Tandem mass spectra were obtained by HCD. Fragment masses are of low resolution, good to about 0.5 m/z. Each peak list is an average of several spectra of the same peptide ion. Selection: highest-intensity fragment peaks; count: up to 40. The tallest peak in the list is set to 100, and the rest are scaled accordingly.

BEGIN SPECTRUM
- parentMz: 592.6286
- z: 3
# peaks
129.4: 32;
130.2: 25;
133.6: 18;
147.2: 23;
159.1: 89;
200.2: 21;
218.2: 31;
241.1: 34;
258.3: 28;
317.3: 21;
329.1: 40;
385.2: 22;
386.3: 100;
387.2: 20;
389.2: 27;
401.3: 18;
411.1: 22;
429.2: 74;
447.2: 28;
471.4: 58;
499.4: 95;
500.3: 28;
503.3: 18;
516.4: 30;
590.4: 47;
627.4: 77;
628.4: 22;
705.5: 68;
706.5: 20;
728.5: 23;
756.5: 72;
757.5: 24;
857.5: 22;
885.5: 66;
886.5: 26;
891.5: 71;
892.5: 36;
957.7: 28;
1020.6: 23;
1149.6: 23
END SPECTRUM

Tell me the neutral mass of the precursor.
M = (m/z − 1.00728) × 3 = 1774.864 Da.

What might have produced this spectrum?
* RTQLQEEWDSWVAK | 99%

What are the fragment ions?
147.2 [y(1)], 218.2 [y(2)], 317.3 [y(3)], 503.3 [y(4)], 590.4 [y(5)], 705.5 [y(6)], 891.5 [y(7)], 1020.6 [y(8)], 1149.6 [y(9)], 258.3 [b(2)], 386.3 [b(3)], 499.4 [b(4)], 627.4 [b(5)], 756.5 [b(6)], 885.5 [b(7)], 200.2 [y(2)-H2O], 471.4 [a(4)], 728.5 [a(6)], 159.1 [immonium W], 387.2 [b(3) iso1], 500.3 [b(4) iso1], 628.4 [b(5) iso1], 706.5 [y(6) iso1], 757.5 [b(6) iso1], 886.5 [b(7) iso1], 892.5 [y(7) iso1]

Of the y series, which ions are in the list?
y1, y2, y3, y4, y5, y6, y7, y8 and y9.

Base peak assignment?
m/z 386.3 is b(3): the first 3 residues (RTQ), charge 1+.